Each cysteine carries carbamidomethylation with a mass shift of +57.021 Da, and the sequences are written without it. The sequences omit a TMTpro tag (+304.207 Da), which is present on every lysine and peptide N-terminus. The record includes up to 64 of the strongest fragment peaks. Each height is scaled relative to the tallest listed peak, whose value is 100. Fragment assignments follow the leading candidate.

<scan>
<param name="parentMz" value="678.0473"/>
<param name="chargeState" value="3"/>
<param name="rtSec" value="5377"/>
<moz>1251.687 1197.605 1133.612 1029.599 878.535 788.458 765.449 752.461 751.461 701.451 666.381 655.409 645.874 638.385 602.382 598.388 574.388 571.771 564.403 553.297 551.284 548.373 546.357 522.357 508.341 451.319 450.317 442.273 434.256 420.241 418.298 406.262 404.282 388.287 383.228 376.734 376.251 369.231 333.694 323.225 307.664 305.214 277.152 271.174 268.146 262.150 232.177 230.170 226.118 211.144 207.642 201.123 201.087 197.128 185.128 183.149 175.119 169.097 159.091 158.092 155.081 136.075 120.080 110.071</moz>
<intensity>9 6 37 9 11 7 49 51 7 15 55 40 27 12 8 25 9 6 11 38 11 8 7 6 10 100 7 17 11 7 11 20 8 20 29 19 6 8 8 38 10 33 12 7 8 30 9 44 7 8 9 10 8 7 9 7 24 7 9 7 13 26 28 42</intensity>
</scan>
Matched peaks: y_1 451.319 | b_3 666.381 | y_4 752.461 | b_4 765.449 | y_3 655.409 | b_2 553.297 | cleaved tag 305.214 | imm(F) 120.080 | y_2 598.388 | b_1 406.262 | y_4 2+ 376.734 | b_4-CH4SO 701.451 | a_3 638.385 | b_5 878.535 | b_3-CH4SO 602.382
Top candidate: TM[Oxidation]IVLAESDPGFK
Certainty: confident
Molecular formula: C79[13C]14H152N16[15N]4O27S
Theoretical neutral mass: 2031.1208 Da
Share of listed intensity explained: 44%
Bonds covered: 9 of 12
From protein: Protein Noxp20 (Fam114a1, Q9D281)
Protein positions: 239-251
Observed mass: 2031.120 Da
Residues whose order the peaks leave open: A6-D9

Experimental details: The sample derives from Mus musculus. The sample: material: chondrocytes; extract: total protein (unenriched); fraction: 05. The enzyme used for digestion was trypsin. Mass spectrometer used: Orbitrap Fusion Lumos.